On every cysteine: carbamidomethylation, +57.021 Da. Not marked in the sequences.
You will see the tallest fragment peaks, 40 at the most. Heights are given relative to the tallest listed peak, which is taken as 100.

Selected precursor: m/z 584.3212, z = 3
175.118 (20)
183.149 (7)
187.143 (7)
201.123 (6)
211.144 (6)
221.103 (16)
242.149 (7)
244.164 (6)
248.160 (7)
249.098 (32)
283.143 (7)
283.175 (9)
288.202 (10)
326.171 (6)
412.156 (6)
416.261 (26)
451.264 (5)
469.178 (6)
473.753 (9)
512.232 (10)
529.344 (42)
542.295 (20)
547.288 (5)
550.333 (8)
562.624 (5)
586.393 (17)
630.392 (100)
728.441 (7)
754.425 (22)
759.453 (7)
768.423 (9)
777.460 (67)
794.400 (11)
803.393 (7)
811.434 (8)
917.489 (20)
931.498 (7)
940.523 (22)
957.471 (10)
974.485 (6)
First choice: [+43.0058]-KKPLDGEYFTLQIR, probability 99%
Theoretical neutral mass: 1749.9414 Da; Explained intensity: 61%; Protein: Cellular tumor antigen p53 (TP53, P04637); Organism: Homo sapiens; Order taken from the database: K1-E7
Fragment matches:
mz,ion
175.118,y1
288.202,y2
416.261,y3
529.344,y4
630.392,y5
777.460,y6
940.523,y7
811.434,b7
974.485,b8
759.453,y6-H2O
283.175,b2-NH3
794.400,b7-NH3
957.471,b8-NH3
183.149,int PL-CO
211.144,int PL
242.149,int LQ
326.171,int PLD
512.232,int PLDGE

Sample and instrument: The specimen is from Homo sapiens. For digestion, trypsin was used. Fragmentation used: HCD.